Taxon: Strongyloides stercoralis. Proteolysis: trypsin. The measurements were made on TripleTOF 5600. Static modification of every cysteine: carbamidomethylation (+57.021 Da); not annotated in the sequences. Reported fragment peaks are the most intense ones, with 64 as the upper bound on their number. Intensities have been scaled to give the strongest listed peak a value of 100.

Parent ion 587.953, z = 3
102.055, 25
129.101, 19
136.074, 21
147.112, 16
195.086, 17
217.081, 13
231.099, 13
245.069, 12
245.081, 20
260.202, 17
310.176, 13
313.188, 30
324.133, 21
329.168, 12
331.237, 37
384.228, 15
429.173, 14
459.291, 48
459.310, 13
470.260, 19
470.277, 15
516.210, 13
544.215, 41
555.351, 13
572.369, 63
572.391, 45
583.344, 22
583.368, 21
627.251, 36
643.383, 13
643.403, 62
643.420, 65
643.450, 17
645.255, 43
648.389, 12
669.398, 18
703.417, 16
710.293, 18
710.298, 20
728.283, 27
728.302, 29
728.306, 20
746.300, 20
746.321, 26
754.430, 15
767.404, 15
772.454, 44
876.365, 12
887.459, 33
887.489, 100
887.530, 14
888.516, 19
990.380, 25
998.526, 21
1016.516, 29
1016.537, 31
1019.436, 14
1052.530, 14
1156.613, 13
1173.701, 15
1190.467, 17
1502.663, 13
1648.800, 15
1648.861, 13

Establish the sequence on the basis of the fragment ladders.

At charge 3+, a precursor m/z of 587.953 gives a neutral mass of 1760.837 Da.

The y ladder begins at 19.018 (water plus a proton) and is read from the C-terminus:
y1 147.112: +128.094 = K
y2 260.202: +113.090 = L/I
y3 331.237: +71.035 = A
y4 459.291: +128.054 = Q
y5 572.369: +113.078 = L/I
y6 643.420: +71.051 = A
y7 772.454: +129.034 = E
y8 887.489: +115.035 = D
y9 1016.516: +129.027 = E
Last y ion to MH+: 745.33 = a gap, not read here

Series: b; read from: N-terminus; start: a proton (1.007):
b2 195.086: +194.079 = a gap that may be G + H (this step gives no order)
b3 324.133: +129.047 = E
b5 544.215: +220.082 = a gap that may be G + Y (this step gives no order)
b6 645.255: +101.040 = T
b7 746.321: +101.066 = T
b9 990.380: +244.059 = a gap that may be D + E (this step gives no order)
b11 1190.467: +200.087 = a gap that may be A + E (this step gives no order)
b 1502.663: +312.196 = tentatively R + R
How far from the last b ion to MH+ minus water? 241.17 = a gap that may be K + L/I (this step gives no order)

From these steps alone: [194.079 Da]E[220.082 Da]TTEDEALQALK. Any L could be I.

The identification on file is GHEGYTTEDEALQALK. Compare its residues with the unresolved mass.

194.079 Da is GH, whose residues add up to 194.080.
220.082 Da is GY, whose residues add up to 220.085.
Calculated mass 1760.822 Da; observed 1760.837 Da.

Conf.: 0.99
Labelled peaks:
mz,ion
147.112,y1
260.202,y2
331.237,y3
459.291,y4
572.369,y5
643.420,y6
772.454,y7
887.489,y8
1016.516,y9
195.086,b2
324.133,b3
544.215,b5
645.255,b6
746.321,b7
990.380,b9
1190.467,b11
1502.663,b14
129.101,y1-H2O
555.351,y5-NH3
998.526,y9-H2O
627.251,b6-H2O
728.302,b7-H2O
429.173,b8-H2O(2+)
231.099,int(TE)
313.188,int(ALQ)
102.055,imm(E)
136.074,imm(Y)